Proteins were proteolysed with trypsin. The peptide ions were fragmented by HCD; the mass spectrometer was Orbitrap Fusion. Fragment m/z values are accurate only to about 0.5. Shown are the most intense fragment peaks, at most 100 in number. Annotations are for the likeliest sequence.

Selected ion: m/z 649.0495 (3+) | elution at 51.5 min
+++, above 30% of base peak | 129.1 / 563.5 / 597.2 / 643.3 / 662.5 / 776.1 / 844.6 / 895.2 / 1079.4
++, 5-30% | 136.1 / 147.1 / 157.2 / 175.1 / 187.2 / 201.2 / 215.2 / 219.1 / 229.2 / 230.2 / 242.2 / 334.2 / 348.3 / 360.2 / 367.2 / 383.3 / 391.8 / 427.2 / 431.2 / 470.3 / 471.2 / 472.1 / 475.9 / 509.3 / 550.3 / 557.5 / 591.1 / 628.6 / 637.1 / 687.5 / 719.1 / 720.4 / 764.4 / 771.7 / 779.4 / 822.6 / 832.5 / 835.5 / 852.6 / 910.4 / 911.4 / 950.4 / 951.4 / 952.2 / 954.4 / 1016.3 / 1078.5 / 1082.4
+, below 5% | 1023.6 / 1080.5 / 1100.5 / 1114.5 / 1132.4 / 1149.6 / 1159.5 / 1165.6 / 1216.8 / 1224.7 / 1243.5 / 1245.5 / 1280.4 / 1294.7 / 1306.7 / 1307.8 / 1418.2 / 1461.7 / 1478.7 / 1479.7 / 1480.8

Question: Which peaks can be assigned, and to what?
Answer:
a2+	129.1
b2+	157.2
y1+	175.1
b7++	360.2
a4+	367.2
b5+	509.3
y9++ or b15+++	557.5
y14+++	563.5
b16+++ or y15-H2O+++	591.1
y15+++	597.2
precursor-H2O+++	643.3
y11++	662.5
y12++	719.1
y13++	776.1
b8+	832.5
b15++ or y14-H2O++	835.5
y7+ or y14++	844.6
y15++	895.2

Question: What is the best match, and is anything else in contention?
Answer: GVTHNIPLLREVIINTR, probability 0.99

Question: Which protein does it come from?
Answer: Propionyl-CoA carboxylase alpha chain, mitochondrial (Pcca, Q91ZA3), residues 473 to 489.

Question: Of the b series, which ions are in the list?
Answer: b2, b5, b7 and b8.

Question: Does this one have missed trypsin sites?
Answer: Count: 1. Location: after R10.

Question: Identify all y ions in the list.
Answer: y1, y11, y12, y13, y14 and y15.